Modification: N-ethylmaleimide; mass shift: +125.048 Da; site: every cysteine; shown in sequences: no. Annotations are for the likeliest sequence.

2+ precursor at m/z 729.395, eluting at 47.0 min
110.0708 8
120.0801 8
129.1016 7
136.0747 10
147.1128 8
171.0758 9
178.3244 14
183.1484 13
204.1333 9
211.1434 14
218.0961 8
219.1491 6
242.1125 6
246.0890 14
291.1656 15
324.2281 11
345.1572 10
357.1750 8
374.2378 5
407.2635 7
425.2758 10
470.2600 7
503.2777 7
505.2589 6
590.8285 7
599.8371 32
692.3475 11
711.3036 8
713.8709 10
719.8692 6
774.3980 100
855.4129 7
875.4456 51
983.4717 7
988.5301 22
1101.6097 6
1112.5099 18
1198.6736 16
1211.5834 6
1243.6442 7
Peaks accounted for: {"y1 +K": 147.1128, "y8": 774.3980, "y9 +T": 875.4456, "y10 +L": 988.5301, "y11 +L": 1101.6097, "y12 +P": 1198.6736, "y12^2": 599.8371, "b4": 357.1750, "b5 +L": 470.2600, "y1-18": 129.1016, "y12-18^2": 590.8285, "b2-18": 171.0758, "b3-18": 242.1125, "int PL-28": 183.1484, "int PL": 211.1434, "int PLL": 324.2281, "int PLLT": 425.2758}
Peptide candidates:
1. STAPLLTPPSSSATK (90%)
Calculated monoisotopic mass: 1456.7773 Da
Share of listed intensity explained: 61%
Cleavages seen: 6 of 14
Taxon: Rhodotorula toruloides
Observed mass: 1456.775 Da
Specificity: one end was not made by the enzyme

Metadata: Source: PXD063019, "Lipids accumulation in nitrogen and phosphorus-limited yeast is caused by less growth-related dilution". Species listed for the study: Yarrowia lipolytica and Rhodotorula toruloides. Sample conditions: strain: IFO0880; material: cells; method: label-free data-dependent acquisition, Orbitrap Fusion Lumos. Protein cleavage by trypsin. Dissociation method: HCD.